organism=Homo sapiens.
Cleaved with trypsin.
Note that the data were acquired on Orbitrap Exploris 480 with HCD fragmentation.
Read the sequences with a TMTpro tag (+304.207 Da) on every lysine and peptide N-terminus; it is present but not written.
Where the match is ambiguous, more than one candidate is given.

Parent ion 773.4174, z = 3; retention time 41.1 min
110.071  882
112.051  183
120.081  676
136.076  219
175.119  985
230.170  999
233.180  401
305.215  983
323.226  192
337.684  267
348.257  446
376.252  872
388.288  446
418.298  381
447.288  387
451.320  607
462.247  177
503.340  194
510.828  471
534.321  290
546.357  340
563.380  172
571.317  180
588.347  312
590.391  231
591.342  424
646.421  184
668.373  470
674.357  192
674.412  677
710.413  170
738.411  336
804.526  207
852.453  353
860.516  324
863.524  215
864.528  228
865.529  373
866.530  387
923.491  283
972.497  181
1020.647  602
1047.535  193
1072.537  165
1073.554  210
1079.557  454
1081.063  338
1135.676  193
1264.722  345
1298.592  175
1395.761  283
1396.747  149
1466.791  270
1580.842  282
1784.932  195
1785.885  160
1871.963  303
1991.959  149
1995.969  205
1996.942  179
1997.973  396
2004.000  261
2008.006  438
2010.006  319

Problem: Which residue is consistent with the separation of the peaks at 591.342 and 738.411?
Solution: Here the gap is 147.069, a match for phenylalanine (F) with its residue mass of 147.068.

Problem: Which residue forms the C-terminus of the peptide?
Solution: Lysine [K].

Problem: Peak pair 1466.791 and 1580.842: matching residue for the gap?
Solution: Spacing 114.051 -> asparagine (N), residue mass 114.043.

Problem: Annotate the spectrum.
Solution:
y1 +K	451.320
y6	1020.647
y6++	510.828
y7 +D	1135.676
y8 +E	1264.722
y9 +M	1395.761
y10 +A	1466.791
y11 +N	1580.842
y13 +GF	1784.932
y14 +S	1871.963
b1 +A	376.252
b2 +A	447.288
b3 +S	534.321
b4 +G	591.342
b5 +F	738.411
b6 +N	852.453
b7 +A	923.491
b10 +MED	1298.592
y2-NH3	590.391
y4-NH3	804.526
a1	348.257
a5	710.413
immonium F	120.081
cleaved tag	305.215

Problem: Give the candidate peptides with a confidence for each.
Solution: AASGFNAMEDAQTLRK 99%